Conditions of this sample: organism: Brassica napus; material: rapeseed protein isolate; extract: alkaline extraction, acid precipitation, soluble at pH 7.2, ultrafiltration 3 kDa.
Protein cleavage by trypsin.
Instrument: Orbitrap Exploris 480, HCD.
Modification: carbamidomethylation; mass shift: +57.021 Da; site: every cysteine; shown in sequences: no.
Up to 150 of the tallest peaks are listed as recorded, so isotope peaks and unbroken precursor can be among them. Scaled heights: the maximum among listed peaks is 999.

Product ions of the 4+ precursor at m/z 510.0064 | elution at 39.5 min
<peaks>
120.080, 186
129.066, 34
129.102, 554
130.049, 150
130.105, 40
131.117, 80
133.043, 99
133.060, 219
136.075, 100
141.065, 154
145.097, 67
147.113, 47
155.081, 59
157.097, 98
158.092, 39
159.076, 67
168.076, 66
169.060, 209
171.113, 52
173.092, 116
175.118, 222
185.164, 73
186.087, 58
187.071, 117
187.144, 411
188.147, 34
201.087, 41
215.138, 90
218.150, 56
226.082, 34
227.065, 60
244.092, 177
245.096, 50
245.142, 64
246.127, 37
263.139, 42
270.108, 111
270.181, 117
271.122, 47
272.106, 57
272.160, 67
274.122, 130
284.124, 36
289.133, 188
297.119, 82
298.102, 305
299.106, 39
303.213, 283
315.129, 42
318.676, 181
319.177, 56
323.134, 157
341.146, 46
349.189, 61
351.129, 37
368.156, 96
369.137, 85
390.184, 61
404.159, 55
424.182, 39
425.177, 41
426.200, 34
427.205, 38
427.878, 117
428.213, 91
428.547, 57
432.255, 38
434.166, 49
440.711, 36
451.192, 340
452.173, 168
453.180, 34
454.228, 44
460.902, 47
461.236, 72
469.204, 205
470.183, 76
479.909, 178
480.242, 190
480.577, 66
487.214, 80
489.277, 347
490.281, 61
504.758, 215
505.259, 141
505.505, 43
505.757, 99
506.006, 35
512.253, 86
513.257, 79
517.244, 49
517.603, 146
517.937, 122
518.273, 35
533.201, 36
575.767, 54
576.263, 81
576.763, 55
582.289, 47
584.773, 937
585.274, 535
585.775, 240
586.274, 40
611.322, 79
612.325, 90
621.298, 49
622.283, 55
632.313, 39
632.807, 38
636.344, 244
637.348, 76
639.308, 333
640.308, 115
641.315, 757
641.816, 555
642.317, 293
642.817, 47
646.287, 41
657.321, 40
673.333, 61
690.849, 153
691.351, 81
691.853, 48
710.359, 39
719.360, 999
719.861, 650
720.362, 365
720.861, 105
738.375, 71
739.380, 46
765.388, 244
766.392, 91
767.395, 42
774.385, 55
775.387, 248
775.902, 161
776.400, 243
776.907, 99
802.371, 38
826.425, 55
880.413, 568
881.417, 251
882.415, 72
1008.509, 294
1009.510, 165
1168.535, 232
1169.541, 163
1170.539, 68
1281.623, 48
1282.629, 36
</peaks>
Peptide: QGEATLGVICKDEFGEKR
Posterior probability: 99%
PTMs: only the fixed ones | Elemental formula: C86H141N25O30S | Calculated mass: 2035.9997 Da | Explained intensity: 83% | Cleavages seen: 16 of 17 | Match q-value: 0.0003 | Residues whose order the peaks leave open: Q1-G2
Assignments:
| m/z | ion |
|---|---|
| 120.080 | F immonium |
| 129.102 | internal GV-CO |
| 130.105 | internal GV-CO iso1 |
| 133.043 | C(cam) immonium |
| 145.097 | internal AT-CO |
| 155.081 | internal AT-H2O |
| 157.097 | internal GV |
| 158.092 | a2 |
| 159.076 | internal GE-CO |
| 168.076 | b2-H2O |
| 169.060 | b2-NH3 |
| 171.113 | internal LG |
| 173.092 | internal AT |
| 175.118 | y1 |
| 186.087 | b2 |
| 187.071 | internal GE |
| 187.144 | internal TL-CO |
| 188.147 | internal TL-CO iso1 |
| 201.087 | internal EA |
| 215.138 | internal TL |
| 245.142 | y4++ |
| 246.127 | internal IC-CO |
| 270.181 | internal LGV |
| 272.160 | internal TLG |
| 274.122 | internal IC |
| 289.133 | internal CK |
| 297.119 | b3-H2O |
| 298.102 | b3-NH3 |
| 299.106 | b3-NH3 iso1 |
| 303.213 | y2 |
| 315.129 | b3 |
| 318.676 | y5++ |
| 319.177 | y5++ iso1 |
| 368.156 | b4-H2O |
| 369.137 | b4-NH3 |
| 390.184 | y9+++ |
| 404.159 | internal CKD |
| 427.878 | y10+++ |
| 428.213 | y10+++ iso1 |
| 428.547 | y10+++ iso2 |
| 432.255 | y3 |
| 440.711 | y7++ |
| 460.902 | y11+++ |
| 461.236 | y11+++ iso1 |
| 469.204 | b5-H2O |
| 470.183 | b5-NH3 |
| 479.909 | y12+++ |
| 480.242 | y12+++ iso1 |
| 480.577 | y12+++ iso2 |
| 487.214 | b5 |
| 489.277 | y4 |
| 490.281 | y4 iso1 |
| 504.758 | y8++ |
| 505.259 | y8++ iso1 |
| 505.505 | precursor-H2O++++ |
| 505.757 | precursor-H2O++++ iso1 |
| 506.006 | precursor-H2O++++ iso2 |
| 517.244 | internal ICKD |
| 517.603 | y13+++ |
| 517.937 | y13+++ iso1 |
| 518.273 | y13+++ iso2 |
| 533.201 | internal CKDE |
| 575.767 | y9-H2O++ |
| 576.263 | y9-NH3++ |
| 576.763 | y9-NH3++ iso1 |
| 582.289 | b6-H2O |
| 584.773 | y9++ |
| 585.274 | y9++ iso1 |
| 585.775 | y9++ iso2 |
| 586.274 | y9++ iso3 |
| 632.313 | y10-H2O++ |
| 636.344 | y5 |
| 637.348 | y5 iso1 |
| 639.308 | b7-H2O |
| 640.308 | b7-H2O iso1 |
| 641.315 | y10++ |
| 641.816 | y10++ iso1 |
| 642.317 | y10++ iso2 |
| 642.817 | y10++ iso3 |
| 657.321 | b7 |
| 690.849 | y11++ |
| 691.351 | y11++ iso1 |
| 691.853 | y11++ iso2 |
| 710.359 | y12-H2O++ |
| 719.360 | y12++ |
| 719.861 | y12++ iso1 |
| 720.362 | y12++ iso2 |
| 720.861 | y12++ iso3 |
| 738.375 | b8-H2O |
| 739.380 | b8-H2O iso1 |
| 765.388 | y6 |
| 766.392 | y6 iso1 |
| 767.395 | y6 iso2 |
| 775.902 | y13++ |
| 776.400 | y13++ iso1 |
| 776.907 | y13++ iso2 |
| 826.425 | y14++ |
| 880.413 | y7 |
| 881.417 | y7 iso1 |
| 882.415 | y7 iso2 |
| 1008.509 | y8 |
| 1009.510 | y8 iso1 |
| 1168.535 | y9 |
| 1169.541 | y9 iso1 |
| 1170.539 | y9 iso2 |
| 1281.623 | y10 |
| 1282.629 | y10 iso1 |